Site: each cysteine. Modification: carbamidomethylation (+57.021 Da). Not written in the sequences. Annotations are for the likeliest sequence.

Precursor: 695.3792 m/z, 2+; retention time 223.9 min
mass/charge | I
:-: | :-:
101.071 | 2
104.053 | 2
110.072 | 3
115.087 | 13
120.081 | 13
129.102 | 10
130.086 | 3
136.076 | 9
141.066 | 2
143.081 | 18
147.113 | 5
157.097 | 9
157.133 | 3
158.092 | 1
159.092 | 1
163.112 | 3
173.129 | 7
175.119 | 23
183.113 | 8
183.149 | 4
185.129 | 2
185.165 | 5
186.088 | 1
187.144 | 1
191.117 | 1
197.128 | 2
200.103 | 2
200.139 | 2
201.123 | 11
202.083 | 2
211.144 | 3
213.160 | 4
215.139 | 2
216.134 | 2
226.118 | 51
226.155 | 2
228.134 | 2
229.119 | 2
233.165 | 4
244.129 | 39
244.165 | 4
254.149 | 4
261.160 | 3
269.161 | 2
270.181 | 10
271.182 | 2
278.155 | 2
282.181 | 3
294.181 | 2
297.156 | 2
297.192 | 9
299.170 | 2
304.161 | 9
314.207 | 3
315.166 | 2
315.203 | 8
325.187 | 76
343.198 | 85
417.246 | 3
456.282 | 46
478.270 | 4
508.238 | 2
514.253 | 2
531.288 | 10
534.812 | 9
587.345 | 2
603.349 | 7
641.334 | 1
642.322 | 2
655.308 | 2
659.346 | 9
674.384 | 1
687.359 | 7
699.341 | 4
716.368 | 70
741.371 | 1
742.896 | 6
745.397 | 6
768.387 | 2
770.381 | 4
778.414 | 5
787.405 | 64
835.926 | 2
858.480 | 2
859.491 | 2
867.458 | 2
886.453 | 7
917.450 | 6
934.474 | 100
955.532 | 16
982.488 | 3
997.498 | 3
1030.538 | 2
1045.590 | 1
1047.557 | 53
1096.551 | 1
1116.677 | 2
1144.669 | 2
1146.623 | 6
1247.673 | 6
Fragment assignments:
934.474: y8
343.198: b3
325.187: b3-H2O
716.368: y6
787.405: y7
1047.557: y9
226.118: b2-H2O
456.282: b4
244.129: b2
175.119: y1
143.081: b1
115.087: a1
120.081: imm(F)
201.123: internal-TV
531.288: y4
659.346: y5
304.161: y2
183.113: internal-TV-H2O
315.203: a3
603.349: b5
173.129: internal-TV-CO
1247.673: y11
1146.623: y10
917.450: y8-NH3
185.165: internal-VL-CO
233.165: internal-LF-CO
699.341: y6-NH3
770.381: y7-NH3
213.160: internal-VL
314.207: internal-TVL
261.160: internal-LF
417.246: y3
101.071: imm(Q)
1030.538: y9-NH3
216.134: a2
228.134: internal-NI
642.322: y5-NH3
200.139: internal-NI-CO
674.384: b6
186.088: internal-GQ
158.092: y1-NH3
641.334: y5-H2O
Best hit: (carb)-VTVLFAGQNIER
Probability: 99%
Mods: carbamylation on the N-terminus
Calculated mass: 1388.7412 Da
Error: +1.9 ppm
Protein: Filamin-C (FLNC, Q14315)
Protein positions: 350-361
Precursor neutral mass: 1388.744 Da

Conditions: Sample from Homo sapiens. Peptides were produced with trypsin as the protease. Precursor fragmentation: HCD.